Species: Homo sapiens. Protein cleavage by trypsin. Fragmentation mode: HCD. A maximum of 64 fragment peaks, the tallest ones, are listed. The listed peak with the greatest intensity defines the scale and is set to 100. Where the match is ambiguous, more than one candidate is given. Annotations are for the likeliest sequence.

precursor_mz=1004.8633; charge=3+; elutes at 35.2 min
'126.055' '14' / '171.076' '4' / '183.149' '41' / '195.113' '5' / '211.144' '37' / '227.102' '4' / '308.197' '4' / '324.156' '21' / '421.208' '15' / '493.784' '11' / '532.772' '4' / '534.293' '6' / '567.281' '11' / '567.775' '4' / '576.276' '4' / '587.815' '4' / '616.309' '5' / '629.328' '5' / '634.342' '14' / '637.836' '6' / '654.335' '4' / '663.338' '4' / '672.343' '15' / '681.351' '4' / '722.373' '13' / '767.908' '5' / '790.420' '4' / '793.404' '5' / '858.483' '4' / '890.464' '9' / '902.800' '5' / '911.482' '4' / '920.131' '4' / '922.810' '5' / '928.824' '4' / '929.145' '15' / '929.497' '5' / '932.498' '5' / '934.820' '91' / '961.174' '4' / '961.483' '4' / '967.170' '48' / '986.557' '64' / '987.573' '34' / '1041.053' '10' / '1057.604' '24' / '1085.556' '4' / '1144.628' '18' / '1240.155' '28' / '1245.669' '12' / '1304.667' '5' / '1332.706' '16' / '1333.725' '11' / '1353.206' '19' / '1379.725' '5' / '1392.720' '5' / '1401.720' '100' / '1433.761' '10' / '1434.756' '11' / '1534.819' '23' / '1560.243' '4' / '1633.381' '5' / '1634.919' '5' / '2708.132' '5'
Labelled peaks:
m/z 634.342: y_6
m/z 986.557: y_9
m/z 493.784: y_9^2+
m/z 1057.604: y_10
m/z 1144.628: y_11
m/z 1245.669: y_12
m/z 1332.706: y_13
m/z 1433.761: y_14
m/z 1534.819: y_15
m/z 767.908: y_15^2+
m/z 911.482: y_18^2+
m/z 1041.053: y_21^2+
m/z 1240.155: y_25^2+
m/z 1304.667: y_26^2+
m/z 1353.206: y_27^2+
m/z 1401.720: y_28^2+
m/z 934.820: y_28^3+
m/z 967.170: y_29^3+
m/z 211.144: b_2
m/z 308.197: b_3
m/z 534.293: b_5
m/z 932.498: b_9
m/z 1379.725: b_14
m/z 1392.720: y_28-H2O^2+
m/z 183.149: a_2
m/z 195.113: int(PP)
m/z 227.102: int(PE)
m/z 324.156: int(PPE)
m/z 421.208: int(PPPE)
m/z 1434.756: y_14 M+1
Likeliest peptide: LPPPEPTTVASTTSVTTSTSAPVRPTSTTK (confidence 99%)
Modifications: none; Monoisotopic mass: 3011.5663 Da; Mass error: +0.6 ppm; Matched intensity: 74%; Cleavages seen: 16 of 29; From protein: Ly6/PLAUR domain-containing protein 3 (LYPD3, O95274); Residues: 241-270; Protein's organism: Homo sapiens; Stretches of unproven order: P6-V9, A10-T12, T13-S14, P22-R24, P25-K30